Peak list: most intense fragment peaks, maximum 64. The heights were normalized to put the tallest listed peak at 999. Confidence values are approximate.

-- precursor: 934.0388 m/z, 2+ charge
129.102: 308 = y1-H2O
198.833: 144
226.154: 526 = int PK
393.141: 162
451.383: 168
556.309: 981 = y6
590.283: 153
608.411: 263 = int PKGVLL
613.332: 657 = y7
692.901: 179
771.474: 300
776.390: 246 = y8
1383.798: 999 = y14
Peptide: LGIEAPKGVLLYGPPGTGK
Assignment confidence: uncertain
Precursor neutral mass: 1866.063 Da

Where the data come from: The analysed material came from Nitrososphaera viennensis EN76. The study examines how the soil ammonia-oxidizing archaeon Nitrososphaera viennensis responds to copper limitation induced by the chelator TETA. Transcriptomics compared copper-limited and copper-replete cultures. Proteomics covered only two copper-limited cultures harvested on day 13, with no control proteomes. Sample conditions: strain: EN76; material: cells; treatment: copper limitation (TETA chelator); time: 13 days; extract: TRIzol protein extract. Protein digestion was performed with trypsin. Spectrometer: Q Exactive Plus. These are deconvoluted peaks, so an ion of higher charge, the precursor included, can appear at its 1+ m/z.